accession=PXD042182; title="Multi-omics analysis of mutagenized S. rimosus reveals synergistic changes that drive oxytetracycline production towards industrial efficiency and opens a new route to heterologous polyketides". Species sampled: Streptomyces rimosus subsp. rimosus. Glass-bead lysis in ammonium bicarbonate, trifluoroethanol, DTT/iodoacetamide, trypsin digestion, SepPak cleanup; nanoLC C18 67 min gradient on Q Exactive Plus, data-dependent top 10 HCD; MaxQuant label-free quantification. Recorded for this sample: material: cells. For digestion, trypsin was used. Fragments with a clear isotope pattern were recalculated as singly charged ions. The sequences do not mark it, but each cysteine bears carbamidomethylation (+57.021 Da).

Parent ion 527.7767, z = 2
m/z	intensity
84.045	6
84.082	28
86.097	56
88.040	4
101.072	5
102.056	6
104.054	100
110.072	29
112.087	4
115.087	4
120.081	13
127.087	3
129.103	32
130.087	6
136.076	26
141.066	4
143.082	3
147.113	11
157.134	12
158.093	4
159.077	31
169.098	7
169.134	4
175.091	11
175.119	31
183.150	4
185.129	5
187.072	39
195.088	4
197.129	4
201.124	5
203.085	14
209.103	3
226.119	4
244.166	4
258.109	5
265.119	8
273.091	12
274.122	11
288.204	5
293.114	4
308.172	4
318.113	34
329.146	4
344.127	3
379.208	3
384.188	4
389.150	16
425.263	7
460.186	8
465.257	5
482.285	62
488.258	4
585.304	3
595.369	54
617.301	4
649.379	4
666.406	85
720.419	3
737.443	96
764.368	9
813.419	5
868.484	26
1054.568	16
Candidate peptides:
1. DAMAAIGHLR [0.99]
Monoisotopic mass: 1053.5389 Da; Precursor mass error: -0.1 ppm; Bond coverage: 8 of 9; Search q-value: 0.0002; Source protein: DUF349 domain-containing protein (SRIMR7_34255, A0ABY3ZBG8); Organism: Streptomyces rimosus; Measured neutral mass: 1053.539 Da; Order not shown by the fragments: D1-A2
Annotation: 104.05 is M immonium; 737.44 is y7; 666.41 is y6; 482.29 is y4; 86.10 is L/I immonium; 595.37 is y5; 187.07 is b2; 318.11 is b3; 159.08 is a2; 175.12 is y1; 110.07 is H immonium; 868.48 is y8; 389.15 is b4; 203.09 is internal-AM; 157.13 is internal-AI-CO; 274.12 is internal-AMA; 175.09 is internal-AM-CO; 460.19 is b5; 425.26 is y3; 185.13 is internal-AI; 288.20 is y2; 465.26 is y4-NH3; 308.17 is internal-IGH; 195.09 is internal-GH; 649.38 is y6-NH3; 115.09 is internal-AA-CO; 88.04 is a1; 158.09 is y1-NH3; 112.09 is R-NH3 immonium; 720.42 is y7-NH3; 143.08 is internal-AA; 379.21 is internal-AIGH